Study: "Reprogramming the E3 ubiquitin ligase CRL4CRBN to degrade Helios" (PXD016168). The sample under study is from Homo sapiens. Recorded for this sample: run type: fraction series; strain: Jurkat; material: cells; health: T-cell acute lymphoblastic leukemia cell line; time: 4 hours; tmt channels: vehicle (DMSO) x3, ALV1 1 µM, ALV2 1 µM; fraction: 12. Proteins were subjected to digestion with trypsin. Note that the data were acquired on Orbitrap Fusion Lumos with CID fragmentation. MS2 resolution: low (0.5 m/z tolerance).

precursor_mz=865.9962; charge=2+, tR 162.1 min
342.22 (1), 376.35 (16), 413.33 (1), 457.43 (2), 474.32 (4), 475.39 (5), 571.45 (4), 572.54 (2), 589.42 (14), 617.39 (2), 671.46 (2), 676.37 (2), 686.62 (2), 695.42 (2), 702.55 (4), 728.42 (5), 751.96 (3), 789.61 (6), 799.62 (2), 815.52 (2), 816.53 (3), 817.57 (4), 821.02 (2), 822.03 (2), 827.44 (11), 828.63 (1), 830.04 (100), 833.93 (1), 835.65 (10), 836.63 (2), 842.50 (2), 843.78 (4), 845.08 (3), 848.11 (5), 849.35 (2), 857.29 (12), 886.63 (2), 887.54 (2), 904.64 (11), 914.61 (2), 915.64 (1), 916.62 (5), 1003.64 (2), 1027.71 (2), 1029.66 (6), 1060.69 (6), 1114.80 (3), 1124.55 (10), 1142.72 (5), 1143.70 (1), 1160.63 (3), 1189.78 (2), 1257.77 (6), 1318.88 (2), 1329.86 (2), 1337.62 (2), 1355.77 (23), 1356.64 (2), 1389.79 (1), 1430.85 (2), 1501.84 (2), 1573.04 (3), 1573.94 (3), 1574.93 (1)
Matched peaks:
457.43  y(4)-NH3
474.32  y(4)
571.45  y(5)-H2O
572.54  y(5)-H2O M+1
589.42  y(5) or a(4)
617.39  b(4)
702.55  y(6)
789.61  a(6)
817.57  b(6)
857.29  precursor-H2O 2+
916.62  b(7)
1029.66  b(8)
1142.72  b(9)
1143.70  b(9) M+1
1257.77  b(10)
Candidate: [TMT6plex]-ATSQSLVILDELGR
Confidence in the match: high
Mods: a TMT 6/10/11-plex tag on the N-terminus | Formula: C72[13C]4H132N19[15N]O25 | Calculated monoisotopic mass: 1729.9777 Da | Protein match: DNA mismatch repair protein Msh3 (MSH3, P20585) | Position in protein: 966-979 | Order taken from the database: A1-Q4, S5-L6, E11-R14